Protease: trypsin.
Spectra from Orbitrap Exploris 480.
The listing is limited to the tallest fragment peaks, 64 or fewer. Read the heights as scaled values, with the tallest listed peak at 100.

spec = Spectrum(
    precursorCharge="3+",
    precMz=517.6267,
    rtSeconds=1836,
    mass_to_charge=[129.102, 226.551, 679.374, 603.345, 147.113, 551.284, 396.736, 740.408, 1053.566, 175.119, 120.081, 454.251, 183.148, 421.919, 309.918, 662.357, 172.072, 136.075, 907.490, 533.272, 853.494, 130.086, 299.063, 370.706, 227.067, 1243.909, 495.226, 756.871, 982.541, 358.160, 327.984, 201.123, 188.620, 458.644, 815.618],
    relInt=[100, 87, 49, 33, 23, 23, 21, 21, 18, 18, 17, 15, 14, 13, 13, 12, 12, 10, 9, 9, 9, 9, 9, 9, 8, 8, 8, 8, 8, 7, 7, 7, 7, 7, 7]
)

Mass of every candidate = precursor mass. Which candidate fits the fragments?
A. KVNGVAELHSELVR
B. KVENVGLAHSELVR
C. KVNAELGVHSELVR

Candidate A: KVNGVAELHSELVR. Ion types: b and y; matched: 8 for A, 5 for B and 5 for C.

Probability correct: 99%
Annotated peaks: {"603.345": "y5+", "740.408": "y6+", "1053.566": "y9+", "175.119": "y1+", "662.357": "y12++", "853.494": "y7+", "370.706": "y6++", "982.541": "y8+"}